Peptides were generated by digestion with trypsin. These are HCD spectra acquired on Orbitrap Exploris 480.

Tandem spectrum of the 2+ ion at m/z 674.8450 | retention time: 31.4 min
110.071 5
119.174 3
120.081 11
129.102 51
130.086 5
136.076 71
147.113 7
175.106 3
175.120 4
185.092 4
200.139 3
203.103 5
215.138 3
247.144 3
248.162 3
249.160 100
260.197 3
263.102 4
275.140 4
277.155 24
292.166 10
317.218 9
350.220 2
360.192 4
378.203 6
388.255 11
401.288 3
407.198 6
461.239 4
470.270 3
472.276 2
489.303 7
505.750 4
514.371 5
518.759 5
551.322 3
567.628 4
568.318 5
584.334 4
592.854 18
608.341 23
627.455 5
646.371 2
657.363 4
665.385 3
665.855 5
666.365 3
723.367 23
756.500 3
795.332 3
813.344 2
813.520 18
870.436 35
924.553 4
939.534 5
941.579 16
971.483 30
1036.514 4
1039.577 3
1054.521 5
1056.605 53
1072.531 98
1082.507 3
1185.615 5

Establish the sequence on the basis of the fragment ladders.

The uncharged mass of the precursor at m/z 674.8450 (2+) is 1347.675 Da.

y series from the C-terminal end, starting value H2O + H+ (19.018):
y1 147.113: +128.095 = K
y2 260.197: +113.084 = L/I
y3 317.218: +57.021 = G
y4 388.255: +71.037 = A
y5 551.322: +163.067 = Y
y6 608.341: +57.019 = G
y7 723.367: +115.026 = D
y8 870.436: +147.069 = F
y9 971.483: +101.047 = T
y10 1072.531: +101.048 = T
y11 1185.615: +113.084 = L/I
MH+ exceeds the last y ion by 163.07, corresponding to Y

b series, N-terminal end first, starting from the mass of a proton (1.007):
b2 277.155: +276.148 = a gap that fits L/I + Y (order open)
b3 378.203: +101.048 = T

YITTFDGYAGIK is the matched peptide, and its calculated mass is 1347.671 Da. The steps do not tell L from I, so the letters chosen there are not shown by the ladders.

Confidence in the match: 0.99
What each peak is:
249.160,a2
1072.531,y10
136.076,imm. Y
129.102,y1-H2O
870.436,y8
971.483,y9
277.155,b2
723.367,y7
608.341,y6
388.255,y4
120.081,imm. F
317.218,y3
147.113,y1
378.203,b3
203.103,int. TT
130.086,y1-NH3
1185.615,y11
1054.521,y10-H2O
185.092,int. TT-H2O
360.192,b3-H2O
263.102,int. FD
461.239,b4-H2O
215.138,int. IT
551.322,y5
260.197,y2
175.106,int. TT-CO